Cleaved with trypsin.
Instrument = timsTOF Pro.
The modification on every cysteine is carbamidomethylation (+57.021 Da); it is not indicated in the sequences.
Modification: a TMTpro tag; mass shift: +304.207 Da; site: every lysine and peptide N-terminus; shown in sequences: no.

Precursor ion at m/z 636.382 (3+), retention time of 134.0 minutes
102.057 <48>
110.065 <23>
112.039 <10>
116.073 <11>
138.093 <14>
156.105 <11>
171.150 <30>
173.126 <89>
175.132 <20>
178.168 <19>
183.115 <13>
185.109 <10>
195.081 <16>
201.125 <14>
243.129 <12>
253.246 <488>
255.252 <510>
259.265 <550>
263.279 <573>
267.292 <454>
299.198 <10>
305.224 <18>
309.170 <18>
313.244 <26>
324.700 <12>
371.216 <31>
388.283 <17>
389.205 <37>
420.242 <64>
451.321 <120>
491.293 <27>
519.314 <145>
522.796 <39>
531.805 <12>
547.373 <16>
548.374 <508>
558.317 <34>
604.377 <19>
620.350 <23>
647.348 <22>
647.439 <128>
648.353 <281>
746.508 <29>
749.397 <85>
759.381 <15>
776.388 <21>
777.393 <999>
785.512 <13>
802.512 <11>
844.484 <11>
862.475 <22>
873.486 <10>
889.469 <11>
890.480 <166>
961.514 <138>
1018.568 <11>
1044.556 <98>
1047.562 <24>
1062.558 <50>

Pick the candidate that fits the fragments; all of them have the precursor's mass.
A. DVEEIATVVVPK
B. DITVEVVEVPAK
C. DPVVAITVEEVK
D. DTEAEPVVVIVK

DVEEIATVVVPK, labeled A.

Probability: 99%
Fragment ions:
TV-H2O internal: 183.115
TV internal: 201.125
b1: 420.242
y1: 451.321
b2: 519.314
y2: 548.374
a3: 620.350
y3: 647.439
b3: 648.353
y4: 746.508
a4: 749.397
b4-H2O: 759.381
b4: 777.393
b5: 890.480
b6: 961.514
b7-H2O: 1044.556
b7: 1062.558